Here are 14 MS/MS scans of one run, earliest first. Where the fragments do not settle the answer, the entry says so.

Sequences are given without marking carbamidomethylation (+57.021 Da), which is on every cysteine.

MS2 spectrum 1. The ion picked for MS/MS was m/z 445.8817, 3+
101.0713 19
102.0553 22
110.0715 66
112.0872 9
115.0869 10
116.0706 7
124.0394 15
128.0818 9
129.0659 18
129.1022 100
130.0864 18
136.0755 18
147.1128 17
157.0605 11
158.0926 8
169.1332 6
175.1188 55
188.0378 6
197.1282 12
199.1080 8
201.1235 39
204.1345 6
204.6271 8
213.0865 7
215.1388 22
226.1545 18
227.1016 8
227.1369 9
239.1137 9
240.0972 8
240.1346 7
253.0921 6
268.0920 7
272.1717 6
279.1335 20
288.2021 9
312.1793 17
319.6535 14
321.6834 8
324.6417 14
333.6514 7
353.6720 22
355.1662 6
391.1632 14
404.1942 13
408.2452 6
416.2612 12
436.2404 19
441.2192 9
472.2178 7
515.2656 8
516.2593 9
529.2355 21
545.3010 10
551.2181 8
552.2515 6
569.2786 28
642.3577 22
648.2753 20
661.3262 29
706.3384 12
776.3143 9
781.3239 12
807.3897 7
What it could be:
* GM[Oxidation]TPVQDKEEGK as its M+1 isotope - possible
Explained peaks: 101.0713 is imm(Q), 102.0553 is imm(E), 129.1022 is y1-H2O, 130.0864 is y1-NH3, 147.1128 is y1, 204.1345 is y2, 515.2656 is y9^2+

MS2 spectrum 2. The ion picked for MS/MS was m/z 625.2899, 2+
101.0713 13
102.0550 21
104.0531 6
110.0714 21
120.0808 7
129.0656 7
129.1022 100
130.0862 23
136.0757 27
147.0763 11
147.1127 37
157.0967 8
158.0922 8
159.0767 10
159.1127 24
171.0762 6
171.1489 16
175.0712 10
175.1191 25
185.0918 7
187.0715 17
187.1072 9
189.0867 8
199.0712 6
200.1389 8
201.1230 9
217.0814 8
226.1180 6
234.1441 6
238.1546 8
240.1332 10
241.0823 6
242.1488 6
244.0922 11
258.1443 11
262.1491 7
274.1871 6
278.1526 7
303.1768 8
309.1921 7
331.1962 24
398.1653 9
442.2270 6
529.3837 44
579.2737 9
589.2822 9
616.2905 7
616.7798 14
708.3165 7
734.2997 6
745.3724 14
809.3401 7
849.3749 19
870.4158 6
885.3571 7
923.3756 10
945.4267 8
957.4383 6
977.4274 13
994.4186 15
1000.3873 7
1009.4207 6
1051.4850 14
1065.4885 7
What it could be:
* [Formyl]-VKADQDSEAMK - probable
Error: -0.3 ppm
Bonds covered: 5 of 10
Residues the ladder does not order: V1-K2, Q5-A9
Explained peaks: 101.0713 is imm(Q), 102.0550 is imm(E), 104.0531 is imm(M), 129.1022 is y1-H2O, 130.0862 is y1-NH3, 147.1127 is y1, 238.1546 is b2-H2O, 278.1526 is y2, 309.1921 is b3-H2O, 442.2270 is b4, 616.2905 is precursor-H2O^2+, 616.7798 is precursor-NH3^2+, 923.3756 is y8, 994.4186 is y9

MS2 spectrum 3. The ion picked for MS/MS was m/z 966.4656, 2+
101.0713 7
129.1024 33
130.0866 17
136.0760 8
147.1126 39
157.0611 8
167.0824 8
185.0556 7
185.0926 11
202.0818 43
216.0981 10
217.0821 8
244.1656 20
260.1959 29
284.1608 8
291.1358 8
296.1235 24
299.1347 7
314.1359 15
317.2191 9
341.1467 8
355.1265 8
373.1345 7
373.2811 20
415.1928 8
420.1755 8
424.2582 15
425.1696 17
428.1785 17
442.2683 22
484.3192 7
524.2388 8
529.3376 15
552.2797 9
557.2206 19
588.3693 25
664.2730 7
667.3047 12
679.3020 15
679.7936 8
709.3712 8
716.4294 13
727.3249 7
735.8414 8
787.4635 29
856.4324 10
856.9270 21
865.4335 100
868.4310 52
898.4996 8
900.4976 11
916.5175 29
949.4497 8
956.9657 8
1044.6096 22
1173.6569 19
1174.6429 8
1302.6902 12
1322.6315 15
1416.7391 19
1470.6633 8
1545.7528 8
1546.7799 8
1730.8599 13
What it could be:
* SNPSENEEKEAQSQLIK as its M+1 isotope - probable
Bonds covered: 14 of 16
Residues the ladder does not order: S1-N2, S13-Q14
Explained peaks: 101.0713 is imm(Q), 129.1024 is y1-H2O, 130.0866 is y1-NH3, 147.1126 is y1, 167.0824 is int. PS-H2O, 185.0556 is b2-NH3, 185.0926 is int. PS, 202.0818 is b2, 216.0981 is int. QS, 217.0821 is int. SE, 260.1959 is y2, 296.1235 is int. PSE-H2O, 299.1347 is b3, 314.1359 is int. PSE, 355.1265 is int. ENE-H2O, 373.1345 is int. ENE, 373.2811 is y3, 415.1928 is int. AQSQ, 428.1785 is int. NPSE, 442.2683 is int. SQLI, 484.3192 is y4-NH3, 557.2206 is int. PSENE, 588.3693 is y5, 716.4294 is y6, 787.4635 is y7, 856.4324 is y15-H2O^2+, 856.9270 is y15-NH3^2+, 865.4335 is y15^2+, 898.4996 is y8-H2O, 916.5175 is y8, 956.9657 is precursor-H2O^2+, 1044.6096 is y9, 1173.6569 is y10, 1302.6902 is y11, 1416.7391 is y12, 1545.7528 is y13

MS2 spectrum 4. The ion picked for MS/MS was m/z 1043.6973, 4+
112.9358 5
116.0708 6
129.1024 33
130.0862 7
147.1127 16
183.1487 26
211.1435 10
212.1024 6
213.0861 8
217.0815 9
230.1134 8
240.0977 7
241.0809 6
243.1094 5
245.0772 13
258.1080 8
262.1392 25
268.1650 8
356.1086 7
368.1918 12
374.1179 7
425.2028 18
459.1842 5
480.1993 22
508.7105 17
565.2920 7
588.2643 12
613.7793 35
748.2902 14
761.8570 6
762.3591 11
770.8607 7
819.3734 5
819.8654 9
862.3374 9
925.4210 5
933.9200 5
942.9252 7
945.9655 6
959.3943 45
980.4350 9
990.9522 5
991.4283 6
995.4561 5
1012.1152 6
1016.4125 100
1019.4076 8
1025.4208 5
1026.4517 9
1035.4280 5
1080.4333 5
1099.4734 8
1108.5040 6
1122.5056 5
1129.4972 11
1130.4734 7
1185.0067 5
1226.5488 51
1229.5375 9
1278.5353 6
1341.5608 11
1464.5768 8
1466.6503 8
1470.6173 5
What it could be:
* QEKPVNGEDKGDSGVDTQNSEGNADEEDPLGPNCYYDK as its M+1 isotope - likely
* QEKPVNGEDKGDSGVDTQN[Deamidated]SEGNADEEDPLGPNCYYDK - unlikely
* QEKPVNGEDKGDSGVDTQNSEGN[Deamidated]ADEEDPLGPNCYYDK - unlikely
Explained peaks (first sequence): 129.1024 is y1-H2O, 130.0862 is y1-NH3, 147.1127 is y1, 183.1487 is int. PL-CO, 211.1435 is int. PL, 212.1024 is int. PN, 213.0861 is int. DP, 217.0815 is int. DT, 230.1134 is a2, 240.0977 is b2-H2O, 241.0809 is b2-NH3, 243.1094 is int. QN, 245.0772 is int. ED, 258.1080 is b2, 262.1392 is y2, 268.1650 is int. PLG, 356.1086 is int. DEE-H2O, 368.1918 is b3-H2O, 374.1179 is int. DEE, 425.2028 is y3, 459.1842 is int. DTQN, 480.1993 is y7^2+, 508.7105 is y8^2+, 565.2920 is b5-NH3, 588.2643 is y4, 613.7793 is y10^2+, 748.2902 is y5, 761.8570 is b15-H2O^2+, 762.3591 is b15-H2O^2+ 13C, 770.8607 is b15^2+, 819.3734 is b16-H2O^2+, 819.8654 is b16-NH3^2+, 862.3374 is y6, 933.9200 is b18-H2O^2+, 942.9252 is b18^2+, 959.3943 is y7, 980.4350 is b9-NH3, 990.9522 is b19-H2O^2+, 1016.4125 is y8, 1099.4734 is b21-NH3^2+, 1129.4972 is y9, 1185.0067 is b23-NH3^2+, 1226.5488 is y10, 1470.6173 is y12

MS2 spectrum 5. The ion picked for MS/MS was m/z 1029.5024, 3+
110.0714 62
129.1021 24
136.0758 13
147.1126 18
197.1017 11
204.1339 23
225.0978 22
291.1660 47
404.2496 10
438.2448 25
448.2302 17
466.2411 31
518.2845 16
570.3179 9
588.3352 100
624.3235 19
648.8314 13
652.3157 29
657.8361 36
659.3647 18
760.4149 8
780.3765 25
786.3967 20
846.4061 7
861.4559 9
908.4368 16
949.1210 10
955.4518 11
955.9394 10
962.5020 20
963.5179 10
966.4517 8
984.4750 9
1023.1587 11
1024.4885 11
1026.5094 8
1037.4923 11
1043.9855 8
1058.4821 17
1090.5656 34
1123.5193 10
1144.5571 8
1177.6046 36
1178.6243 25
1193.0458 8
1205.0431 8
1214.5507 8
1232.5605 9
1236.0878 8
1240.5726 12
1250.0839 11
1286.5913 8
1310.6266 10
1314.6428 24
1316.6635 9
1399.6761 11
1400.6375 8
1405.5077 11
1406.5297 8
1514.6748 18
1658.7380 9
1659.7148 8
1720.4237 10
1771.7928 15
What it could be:
* AAVSHWQQQSYLDSGIHSGATTTAPSLSGK as its M+1 isotope - probable
Bonds covered: 21 of 29
Residues the ladder does not order: A1-H5, Q9-S10, S14-G15, G19-A20, P25-S26
Explained peaks: 110.0714 is imm(H), 129.1021 is y1-H2O, 136.0758 is imm(Y), 147.1126 is y1, 197.1017 is int. SH-CO, 204.1339 is y2, 225.0978 is int. SH, 291.1660 is y3, 404.2496 is y4, 438.2448 is a5, 448.2302 is b5-H2O, 466.2411 is b5, 570.3179 is y6-H2O, 588.3352 is y6, 624.3235 is a6, 648.8314 is y14-H2O^2+, 652.3157 is b6, 657.8361 is y14^2+, 659.3647 is y7, 760.4149 is y8, 780.3765 is b7, 786.3967 is y17^2+, 861.4559 is y9, 908.4368 is b8, 962.5020 is y10, 1023.1587 is precursor-H2O^3+, 1090.5656 is y12, 1123.5193 is b10, 1144.5571 is y23-H2O^2+, 1177.6046 is y13, 1205.0431 is b23-H2O^2+, 1240.5726 is b24-H2O^2+, 1286.5913 is b11, 1310.6266 is y25^2+, 1314.6428 is y14, 1399.6761 is b12, 1514.6748 is b13, 1658.7380 is b15

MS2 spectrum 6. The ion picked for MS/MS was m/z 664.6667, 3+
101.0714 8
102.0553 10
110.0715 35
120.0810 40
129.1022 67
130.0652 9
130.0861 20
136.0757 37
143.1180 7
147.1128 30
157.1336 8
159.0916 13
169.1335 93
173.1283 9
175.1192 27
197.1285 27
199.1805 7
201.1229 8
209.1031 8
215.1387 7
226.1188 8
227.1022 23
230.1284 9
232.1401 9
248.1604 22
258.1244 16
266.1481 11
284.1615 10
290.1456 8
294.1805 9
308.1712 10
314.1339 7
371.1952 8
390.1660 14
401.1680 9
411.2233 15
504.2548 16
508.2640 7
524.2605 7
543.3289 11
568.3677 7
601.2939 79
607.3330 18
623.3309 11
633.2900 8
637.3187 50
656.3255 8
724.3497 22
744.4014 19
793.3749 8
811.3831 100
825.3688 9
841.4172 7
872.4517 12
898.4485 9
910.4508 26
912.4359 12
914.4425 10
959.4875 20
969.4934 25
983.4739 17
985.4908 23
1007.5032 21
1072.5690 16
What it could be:
* LW[Oxidation]AHVYAGAPVSSPEYTK - likely
Explained peaks: 102.0553 is imm(E), 110.0715 is imm(H), 129.1022 is y1-H2O, 130.0861 is y1-NH3, 136.0757 is imm(Y), 147.1128 is y1, 159.0916 is imm(W), 226.1188 is int. GAP, 248.1604 is y2, 266.1481 is int. PVS-H2O, 284.1615 is int. PVS, 308.1712 is int. AHV, 314.1339 is int. SPE, 371.1952 is int. PVSS, 390.1660 is int. PEY, 401.1680 is int. SSPE, 411.2233 is y3, 504.2548 is y9^2+, 524.2605 is b4, 623.3309 is b5, 637.3187 is y5, 724.3497 is y6, 793.3749 is y7-H2O, 811.3831 is y7, 910.4508 is y8, 914.4425 is b8, 985.4908 is b9, 1007.5032 is y9

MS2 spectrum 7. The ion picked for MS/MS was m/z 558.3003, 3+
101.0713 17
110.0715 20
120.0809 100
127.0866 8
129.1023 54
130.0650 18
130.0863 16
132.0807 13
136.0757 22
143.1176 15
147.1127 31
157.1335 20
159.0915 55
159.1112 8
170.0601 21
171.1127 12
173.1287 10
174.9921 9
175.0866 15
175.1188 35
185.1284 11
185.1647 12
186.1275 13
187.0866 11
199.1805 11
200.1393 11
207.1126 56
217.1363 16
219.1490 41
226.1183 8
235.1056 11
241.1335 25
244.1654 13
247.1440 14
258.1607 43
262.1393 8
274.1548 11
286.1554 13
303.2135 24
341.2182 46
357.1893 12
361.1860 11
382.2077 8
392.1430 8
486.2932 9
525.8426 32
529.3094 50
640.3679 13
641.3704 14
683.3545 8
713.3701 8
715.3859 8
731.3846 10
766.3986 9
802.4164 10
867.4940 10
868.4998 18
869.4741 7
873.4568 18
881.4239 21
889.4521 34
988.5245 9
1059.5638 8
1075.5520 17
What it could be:
* WVAIQSVSAW[Oxidation]PEKR - likely
Explained peaks: 101.0713 is imm(Q), 159.0915 is imm(W), 175.1188 is y1, 258.1607 is a2, 286.1554 is b2, 303.2135 is y2, 357.1893 is b3, 529.3094 is y4, 713.3701 is y5-H2O, 731.3846 is y5, 802.4164 is y6, 889.4521 is y7, 988.5245 is y8, 1075.5520 is y9

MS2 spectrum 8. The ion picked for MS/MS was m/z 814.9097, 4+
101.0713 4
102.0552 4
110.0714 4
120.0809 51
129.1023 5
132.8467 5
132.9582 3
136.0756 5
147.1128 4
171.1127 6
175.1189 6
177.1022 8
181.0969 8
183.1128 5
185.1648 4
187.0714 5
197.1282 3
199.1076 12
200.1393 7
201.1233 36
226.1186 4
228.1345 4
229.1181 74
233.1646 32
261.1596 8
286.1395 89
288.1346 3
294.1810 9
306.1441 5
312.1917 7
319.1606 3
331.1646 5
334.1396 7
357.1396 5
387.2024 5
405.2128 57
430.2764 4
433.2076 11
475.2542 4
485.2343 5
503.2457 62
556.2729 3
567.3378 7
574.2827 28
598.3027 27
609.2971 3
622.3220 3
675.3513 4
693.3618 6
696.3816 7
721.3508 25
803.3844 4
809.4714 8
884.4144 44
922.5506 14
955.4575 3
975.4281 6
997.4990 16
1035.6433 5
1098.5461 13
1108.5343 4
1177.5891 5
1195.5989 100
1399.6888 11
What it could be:
* FLSDAN[Deamidated]GLHLFQM[Oxidation]GTDSQNQILLEHAALR - unlikely
* FLSDANGLHLFQM[Oxidation]GTDSQNQILLEHAALR as its M+1 isotope - unlikely
* FLSDANGLHLFQM[Oxidation]GTDSQN[Deamidated]QILLEHAALR - unlikely
* FLSDANGLHLFQ[Deamidated]M[Oxidation]GTDSQNQILLEHAALR - unlikely
Explained peaks (first sequence): 101.0713 is imm(Q), 102.0552 is imm(E), 110.0714 is imm(H), 120.0809 is imm(F), 175.1189 is y1, 233.1646 is a2, 261.1596 is b2, 430.2764 is y4, 567.3378 is y5, 696.3816 is y6, 809.4714 is y7, 922.5506 is y8, 1035.6433 is y9

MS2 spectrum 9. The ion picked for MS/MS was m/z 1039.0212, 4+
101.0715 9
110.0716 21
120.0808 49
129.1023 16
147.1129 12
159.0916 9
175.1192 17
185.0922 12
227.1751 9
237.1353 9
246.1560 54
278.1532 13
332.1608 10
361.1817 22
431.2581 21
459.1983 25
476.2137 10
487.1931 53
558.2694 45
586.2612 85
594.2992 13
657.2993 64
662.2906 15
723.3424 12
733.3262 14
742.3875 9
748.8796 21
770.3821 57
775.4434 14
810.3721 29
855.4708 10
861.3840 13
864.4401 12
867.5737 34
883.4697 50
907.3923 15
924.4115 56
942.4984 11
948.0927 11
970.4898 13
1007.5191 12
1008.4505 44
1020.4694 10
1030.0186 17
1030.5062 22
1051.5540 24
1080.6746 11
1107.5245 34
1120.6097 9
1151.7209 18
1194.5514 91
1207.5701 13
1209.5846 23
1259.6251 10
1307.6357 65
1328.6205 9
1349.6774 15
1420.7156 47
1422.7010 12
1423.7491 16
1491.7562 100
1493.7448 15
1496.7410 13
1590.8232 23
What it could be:
* AALPSHVVTMLDNFPTNLHPMSQLSAAVTALNSESNFAR as its M+1 isotope - likely
* AALPSHVVTMLDNFPTN[Deamidated]LHPMSQLSAAVTALNSESNFAR - unlikely
Explained peaks (first sequence): 101.0715 is imm(Q), 110.0716 is imm(H), 120.0808 is imm(F), 175.1192 is y1, 246.1560 is y2, 332.1608 is int. VTM, 594.2992 is y5, 723.3424 is y6, 748.8796 is b14^2+, 775.4434 is b8, 810.3721 is y7, 907.3923 is y8-NH3, 924.4115 is y8, 1007.5191 is b10, 1020.4694 is y9-NH3, 1030.0186 is b19^2+, 1107.5245 is y21-NH3^2+, 1120.6097 is b11, 1209.5846 is y11, 1349.6774 is b13, 1422.7010 is b27^2+, 1496.7410 is b14

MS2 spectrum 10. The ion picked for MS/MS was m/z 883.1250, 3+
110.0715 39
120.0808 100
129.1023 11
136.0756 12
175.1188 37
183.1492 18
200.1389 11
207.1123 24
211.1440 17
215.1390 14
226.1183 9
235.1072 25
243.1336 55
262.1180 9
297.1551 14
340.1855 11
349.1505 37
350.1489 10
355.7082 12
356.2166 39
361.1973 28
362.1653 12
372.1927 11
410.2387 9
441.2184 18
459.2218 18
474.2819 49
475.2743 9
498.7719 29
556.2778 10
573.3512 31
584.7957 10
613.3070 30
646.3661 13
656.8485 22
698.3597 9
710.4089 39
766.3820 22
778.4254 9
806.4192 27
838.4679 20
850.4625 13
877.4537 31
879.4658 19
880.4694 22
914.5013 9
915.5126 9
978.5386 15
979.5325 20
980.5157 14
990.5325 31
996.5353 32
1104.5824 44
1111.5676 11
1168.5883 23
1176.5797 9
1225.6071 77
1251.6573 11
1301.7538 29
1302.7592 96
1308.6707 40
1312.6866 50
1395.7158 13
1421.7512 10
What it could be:
* ELFSPLHALN[Ammonia-loss]FGIGGDGTQHVLWR - likely
Explained peaks: 110.0715 is imm(H), 120.0808 is imm(F), 175.1188 is y1, 183.1492 is int. PL-CO, 207.1123 is int. FS-CO, 211.1440 is int. PL, 215.1390 is a2, 235.1072 is int. FS, 243.1336 is b2, 355.7082 is y5^2+, 361.1973 is y2, 372.1927 is b3-H2O, 459.2218 is b4-H2O, 474.2819 is y3, 498.7719 is y8^2+, 573.3512 is y4, 584.7957 is y10^2+, 613.3070 is y11^2+, 698.3597 is y13^2+, 710.4089 is y5, 806.4192 is b7-H2O, 838.4679 is y6, 990.5325 is b9-H2O, 996.5353 is y8, 1111.5676 is y9, 1168.5883 is y10, 1225.6071 is y11, 1395.7158 is y13

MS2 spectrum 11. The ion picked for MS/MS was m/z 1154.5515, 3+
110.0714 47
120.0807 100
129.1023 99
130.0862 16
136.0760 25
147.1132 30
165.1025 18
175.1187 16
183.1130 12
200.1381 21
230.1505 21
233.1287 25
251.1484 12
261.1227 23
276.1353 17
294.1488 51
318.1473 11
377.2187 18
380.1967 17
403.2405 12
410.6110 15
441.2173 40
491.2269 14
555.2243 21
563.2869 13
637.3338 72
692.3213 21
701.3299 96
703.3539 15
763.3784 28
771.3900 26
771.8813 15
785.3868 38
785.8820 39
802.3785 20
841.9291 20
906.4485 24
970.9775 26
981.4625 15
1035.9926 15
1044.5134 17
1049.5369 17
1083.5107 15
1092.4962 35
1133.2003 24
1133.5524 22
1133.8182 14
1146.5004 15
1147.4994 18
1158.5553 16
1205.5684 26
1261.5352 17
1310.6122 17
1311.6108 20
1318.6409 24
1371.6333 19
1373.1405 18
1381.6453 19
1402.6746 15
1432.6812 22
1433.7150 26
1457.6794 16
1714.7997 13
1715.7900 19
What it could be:
* KASFEEASNQLINHIEQ[Deamidated]FLDTNETPYFM[Oxidation]K - likely
* KASFEEASNQLINHIEQFLDTNETPYFM[Oxidation]K as its M+1 isotope - unlikely
Explained peaks (first sequence): 110.0714 is imm(H), 120.0807 is imm(F), 129.1023 is y1-H2O, 130.0862 is y1-NH3, 136.0760 is imm(Y), 147.1132 is y1, 183.1130 is b2-NH3, 200.1381 is b2, 230.1505 is y2-CH4SO, 233.1287 is int. PY-CO, 251.1484 is int. HI, 261.1227 is int. PY, 276.1353 is y2-H2O, 294.1488 is y2, 377.2187 is y3-CH4SO, 441.2173 is y3, 555.2243 is int. PYFM[Oxidation], 563.2869 is b5, 637.3338 is y5-CH4SO, 692.3213 is b6, 701.3299 is y5, 785.3868 is b14^2+, 785.8820 is b14^2+ 13C, 802.3785 is y6, 841.9291 is b15^2+, 906.4485 is b16^2+, 970.9775 is b17^2+, 981.4625 is y8-CH4SO, 1035.9926 is b18-NH3^2+, 1044.5134 is b18^2+, 1092.4962 is b10, 1146.5004 is y9, 1147.4994 is y9 13C, 1158.5553 is b20^2+, 1205.5684 is b11, 1261.5352 is y10, 1318.6409 is b12, 1432.6812 is b13

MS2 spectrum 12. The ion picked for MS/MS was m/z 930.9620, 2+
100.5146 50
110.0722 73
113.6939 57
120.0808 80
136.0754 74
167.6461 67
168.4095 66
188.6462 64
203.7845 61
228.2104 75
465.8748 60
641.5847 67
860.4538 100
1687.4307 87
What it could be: no reliable match

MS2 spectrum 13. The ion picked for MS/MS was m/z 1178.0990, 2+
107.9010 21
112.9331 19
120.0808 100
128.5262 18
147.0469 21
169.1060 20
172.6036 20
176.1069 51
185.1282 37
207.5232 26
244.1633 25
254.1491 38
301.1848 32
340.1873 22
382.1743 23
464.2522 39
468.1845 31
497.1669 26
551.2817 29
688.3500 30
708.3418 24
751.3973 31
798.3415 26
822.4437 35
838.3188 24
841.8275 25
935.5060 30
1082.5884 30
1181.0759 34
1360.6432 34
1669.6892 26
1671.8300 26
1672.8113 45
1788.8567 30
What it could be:
* IASFFSNNLDYFIASLSYGPK as its M+1 isotope - confident
Bonds covered: 10 of 20
Residues the ladder does not order: I1-A2, S3-F5, S6-Y11, S15-L16, P20-K21
Explained peaks: 120.0808 is imm(F), 185.1282 is b2, 244.1633 is y2, 254.1491 is b3-H2O, 301.1848 is y3, 382.1743 is int. SFF, 464.2522 is y4, 551.2817 is y5, 751.3973 is y7, 822.4437 is y8, 935.5060 is y9, 1082.5884 is y10, 1672.8113 is b15-H2O, 1788.8567 is y16

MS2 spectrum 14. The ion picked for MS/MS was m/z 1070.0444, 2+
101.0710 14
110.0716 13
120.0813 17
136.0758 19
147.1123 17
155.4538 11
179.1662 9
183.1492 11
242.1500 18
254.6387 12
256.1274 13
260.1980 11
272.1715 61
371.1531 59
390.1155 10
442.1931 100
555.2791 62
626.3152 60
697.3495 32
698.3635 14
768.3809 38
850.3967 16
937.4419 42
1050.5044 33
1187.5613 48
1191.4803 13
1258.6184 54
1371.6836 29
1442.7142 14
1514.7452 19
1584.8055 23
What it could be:
* [Formyl]-GAVDALAAALAHISGASSFEPR - probable
Error: -0.6 ppm
Bonds covered: 13 of 21
Residues the ladder does not order: G1-V3, G15-E20, P21-R22
Explained peaks: 110.0716 is imm(H), 120.0813 is imm(F), 256.1274 is b3, 272.1715 is y2, 371.1531 is b4, 442.1931 is b5, 555.2791 is b6, 626.3152 is b7, 697.3495 is b8, 768.3809 is b9, 850.3967 is y8, 937.4419 is y9, 1050.5044 is y10, 1187.5613 is y11, 1258.6184 is y12, 1371.6836 is y13, 1442.7142 is y14, 1584.8055 is y16

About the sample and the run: The sample derives from Homo sapiens. Experimental condition: strain: VCaP; material: prostate cancer cell line. The protease here was trypsin. Fragmentation was carried out by HCD, with Q Exactive Plus as the instrument.